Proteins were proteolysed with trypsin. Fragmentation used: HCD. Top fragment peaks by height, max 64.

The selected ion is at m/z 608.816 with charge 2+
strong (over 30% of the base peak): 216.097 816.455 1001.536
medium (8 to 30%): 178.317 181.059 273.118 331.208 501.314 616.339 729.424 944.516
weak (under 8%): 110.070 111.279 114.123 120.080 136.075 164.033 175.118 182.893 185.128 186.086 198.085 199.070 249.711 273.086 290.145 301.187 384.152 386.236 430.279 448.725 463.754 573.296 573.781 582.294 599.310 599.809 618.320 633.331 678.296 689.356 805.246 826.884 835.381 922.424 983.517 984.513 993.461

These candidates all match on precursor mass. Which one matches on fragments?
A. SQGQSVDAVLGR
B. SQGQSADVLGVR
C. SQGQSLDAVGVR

SQGQSLDAVGVR, choice C. Matched ions (b and y): 7 for A, 8 for B and 11 for C.

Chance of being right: 0.99
Assigned peaks: 175.118 y1+, 331.208 y3+, 430.279 y4+, 501.314 y5+, 616.339 y6+, 729.424 y7+, 816.455 y8+, 944.516 y9+, 1001.536 y10+, 216.097 b2+, 273.118 b3+, 599.310 y6-NH3+, 463.754 y9-H2O++, 983.517 y10-H2O+, 984.513 y10-NH3+, 198.085 b2-H2O+, 199.070 b2-NH3+, 384.152 b4-NH3+, 599.809 precursor-H2O++, 186.086 internal-QG